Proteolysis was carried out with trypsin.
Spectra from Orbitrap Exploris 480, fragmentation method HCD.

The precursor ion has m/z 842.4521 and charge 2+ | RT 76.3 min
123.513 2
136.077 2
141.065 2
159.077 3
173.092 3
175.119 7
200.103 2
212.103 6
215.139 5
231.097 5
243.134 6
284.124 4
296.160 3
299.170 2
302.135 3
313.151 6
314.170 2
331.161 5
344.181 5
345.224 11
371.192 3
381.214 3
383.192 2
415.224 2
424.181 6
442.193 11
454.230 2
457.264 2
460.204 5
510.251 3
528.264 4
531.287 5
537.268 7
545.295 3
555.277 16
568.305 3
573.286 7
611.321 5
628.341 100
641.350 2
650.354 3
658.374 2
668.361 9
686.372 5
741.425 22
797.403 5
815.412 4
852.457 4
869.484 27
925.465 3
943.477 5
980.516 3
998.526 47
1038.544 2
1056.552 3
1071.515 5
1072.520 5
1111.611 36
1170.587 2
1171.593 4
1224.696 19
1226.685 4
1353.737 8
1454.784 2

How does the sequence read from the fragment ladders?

The 2+ precursor at m/z 842.4521 corresponds to a neutral mass of 1682.890 Da.

y ions read from the C-terminal end; the starting point is water plus a proton (19.018):
y1 175.119: +156.101 = R
y3 345.224: +170.105 = a gap, perhaps A + V, or G + L/I
y ion 531.287: +186.063 = a gap, perhaps W, or A + D, or E + G
y ion 628.341: +97.054 = P
y ion 741.425: +113.084 = L/I
y ion 869.484: +128.059 = Q
y ion 998.526: +129.042 = E
y ion 1111.611: +113.085 = L/I
y ion 1224.696: +113.085 = L/I
y ion 1353.737: +129.041 = E
y ion 1454.784: +101.047 = T
Remaining mass between the last y ion and MH+: 229.11 = a gap, perhaps Q + T

Reading the b ions from the N-terminus, with a proton (1.007) as the start:
b2 159.077: +158.070 = a gap, perhaps A + S, or G + T
b4 331.161: +172.084 = a gap, perhaps A + T
b5 460.204: +129.043 = E
b6 573.286: +113.082 = L/I
b7 686.372: +113.086 = L/I
b8 815.412: +129.040 = E
b9 943.477: +128.065 = Q
b10 1056.552: +113.075 = L/I

Between the cleavages of b 159.077 and y 1454.784, by the precursor mass: 71.04 = A

The steps fix (158.070 Da)ATELLEQLP(186.063 Da)(170.105 Da)R, where a mass stands for residues that they leave open. Any L could be I.

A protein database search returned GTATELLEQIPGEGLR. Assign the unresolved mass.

The gap of 158.070 is GT, calculated 158.069.
The gap of 186.063 is GE, calculated 186.064.
The gap of 170.105 is GL, calculated 170.106.
Calculated mass 1682.884 Da; observed 1682.890 Da.

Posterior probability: 0.99
Ions assigned: b2-H2O 141.065, b2 159.077, internal TA 173.092, y1 175.119, b3-H2O 212.103, internal EL-CO 215.139, internal TE 231.097, internal EL 243.134, internal PGE 284.124, internal ATE 302.135, b4-H2O 313.151, b4 331.161, internal TEL 344.181, y3 345.224, internal LEQ 371.192, b5-H2O 442.193, internal PGEGL 454.230, internal TELL 457.264, b5 460.204, y5 531.287, a6 545.295, b6-H2O 555.277, b6 573.286, y6-NH3 611.321, y6 628.341, a7 658.374, b7-H2O 668.361, b7 686.372, y7 741.425, b8-H2O 797.403, b8 815.412, y8-NH3 852.457, y8 869.484, b9-H2O 925.465, b9 943.477, y9-H2O 980.516, y9 998.526, b10-H2O 1038.544, b10 1056.552, y10 1111.611, y11 1224.696, y12 1353.737, y13 1454.784